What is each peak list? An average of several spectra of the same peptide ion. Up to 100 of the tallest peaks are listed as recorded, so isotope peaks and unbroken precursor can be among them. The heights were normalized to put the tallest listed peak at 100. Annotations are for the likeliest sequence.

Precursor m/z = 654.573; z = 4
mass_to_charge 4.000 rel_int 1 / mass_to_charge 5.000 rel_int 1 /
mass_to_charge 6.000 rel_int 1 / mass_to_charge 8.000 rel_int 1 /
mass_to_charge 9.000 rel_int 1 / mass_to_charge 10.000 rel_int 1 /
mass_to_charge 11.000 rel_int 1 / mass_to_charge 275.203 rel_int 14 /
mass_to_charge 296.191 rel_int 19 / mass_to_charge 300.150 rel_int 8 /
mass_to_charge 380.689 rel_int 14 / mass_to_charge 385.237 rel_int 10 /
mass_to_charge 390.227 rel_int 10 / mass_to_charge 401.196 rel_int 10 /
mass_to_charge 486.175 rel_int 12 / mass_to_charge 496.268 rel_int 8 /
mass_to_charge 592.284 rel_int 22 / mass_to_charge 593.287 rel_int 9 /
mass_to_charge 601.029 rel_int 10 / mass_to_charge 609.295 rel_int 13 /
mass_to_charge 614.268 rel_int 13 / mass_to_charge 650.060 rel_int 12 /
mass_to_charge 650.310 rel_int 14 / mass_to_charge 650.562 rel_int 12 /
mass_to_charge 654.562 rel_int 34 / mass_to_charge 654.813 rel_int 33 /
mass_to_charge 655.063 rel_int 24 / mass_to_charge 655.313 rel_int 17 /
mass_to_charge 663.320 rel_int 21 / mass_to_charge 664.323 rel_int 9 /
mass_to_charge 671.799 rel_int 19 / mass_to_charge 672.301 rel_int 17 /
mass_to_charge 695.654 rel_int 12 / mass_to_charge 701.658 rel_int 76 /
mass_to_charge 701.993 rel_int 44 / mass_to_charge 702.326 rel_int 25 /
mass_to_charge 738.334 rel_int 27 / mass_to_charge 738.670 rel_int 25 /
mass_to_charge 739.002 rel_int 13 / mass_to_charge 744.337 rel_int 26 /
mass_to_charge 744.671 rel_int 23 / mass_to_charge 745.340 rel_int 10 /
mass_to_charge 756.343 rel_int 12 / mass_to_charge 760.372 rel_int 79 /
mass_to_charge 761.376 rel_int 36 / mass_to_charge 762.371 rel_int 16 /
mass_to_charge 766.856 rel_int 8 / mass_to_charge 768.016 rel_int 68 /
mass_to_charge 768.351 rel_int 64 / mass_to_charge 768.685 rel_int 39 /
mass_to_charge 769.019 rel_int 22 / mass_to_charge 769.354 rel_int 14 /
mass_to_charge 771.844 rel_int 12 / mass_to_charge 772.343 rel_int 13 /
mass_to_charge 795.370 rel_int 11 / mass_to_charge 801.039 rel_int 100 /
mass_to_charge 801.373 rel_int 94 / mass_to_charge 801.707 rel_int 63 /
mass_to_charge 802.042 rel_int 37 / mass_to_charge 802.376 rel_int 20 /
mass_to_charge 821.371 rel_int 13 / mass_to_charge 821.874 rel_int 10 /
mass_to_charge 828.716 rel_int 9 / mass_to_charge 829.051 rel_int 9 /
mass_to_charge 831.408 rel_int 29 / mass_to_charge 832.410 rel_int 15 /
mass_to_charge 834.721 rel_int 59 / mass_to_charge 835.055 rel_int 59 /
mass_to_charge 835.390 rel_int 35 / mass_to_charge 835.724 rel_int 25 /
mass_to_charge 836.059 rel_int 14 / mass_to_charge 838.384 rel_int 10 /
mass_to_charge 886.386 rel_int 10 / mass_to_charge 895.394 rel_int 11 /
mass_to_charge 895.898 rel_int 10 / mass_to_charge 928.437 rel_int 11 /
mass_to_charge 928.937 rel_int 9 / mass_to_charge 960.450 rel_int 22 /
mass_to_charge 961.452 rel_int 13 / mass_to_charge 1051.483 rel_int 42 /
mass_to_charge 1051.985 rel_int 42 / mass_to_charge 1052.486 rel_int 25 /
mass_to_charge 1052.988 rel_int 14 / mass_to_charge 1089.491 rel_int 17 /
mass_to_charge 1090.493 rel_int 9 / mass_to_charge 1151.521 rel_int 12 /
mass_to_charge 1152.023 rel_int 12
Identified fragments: [(275.203, "y2+ +KK"), (390.227, "y3+ +D"), (592.284, "y5+ +SD"), (663.320, "y6+ +A"), (760.372, "y7+ +P"), (380.689, "y7++"), (831.408, "y8+ +A"), (960.450, "y9+ +E"), (1089.491, "y10+ +E"), (609.295, "y11++ +K"), (895.394, "y16++"), (1051.483, "y19++ +PSK"), (744.337, "y20+++ +E"), (1151.521, "y21++ +A"), (768.016, "y21+++"), (801.039, "y22+++ +V"), (601.029, "y22++++"), (834.721, "y23+++ +T"), (385.237, "b4+"), (928.437, "b17++"), (886.386, "y16-H2O++"), (296.191, "b3-H2O+"), (496.268, "b5-H2O+"), (650.060, "parent-H2O++++"), (650.310, "parent-NH3++++"), (654.562, "parent++++"), (300.150, "internal VAE"), (401.196, "internal TVAE"), (486.175, "internal PASDD"), (614.268, "internal PASDDK"), (593.287, "y5+ M+1"), (650.562, "parent-NH3++++ M+1"), (654.813, "parent++++ M+1"), (655.063, "parent++++ M+2"), (655.313, "parent++++ M+3"), (664.323, "y6+ M+1"), (744.671, "y20+++ M+1"), (761.376, "y7+ M+1"), (762.371, "y7+ M+2"), (768.351, "y21+++ M+1"), (768.685, "y21+++ M+2"), (769.019, "y21+++ M+3"), (801.373, "y22+++ M+1"), (801.707, "y22+++ M+2"), (802.042, "y22+++ M+3"), (832.410, "y8+ M+1"), (835.055, "y23+++ M+1"), (835.390, "y23+++ M+2"), (835.724, "y23+++ M+3"), (895.898, "y16++ M+1"), (928.937, "b17++ M+1"), (961.452, "y9+ M+1"), (1051.985, "y19++ M+1"), (1052.486, "y19++ M+2"), (1052.988, "y19++ M+3"), (1090.493, "y10+ M+1"), (1152.023, "y21++ M+1")]
Proposed sequence: LTVAEPSKEENAEKEEAPASDDKK (prob. 99%)
Modifications: none
Calculated mass: 2614.2610 Da
Matched intensity: 78%
Residues whose order the peaks leave open: P6-K8, E9-E13, S20-D21

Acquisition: The sample was prepared from Zea mays. Precursors were fragmented using CID.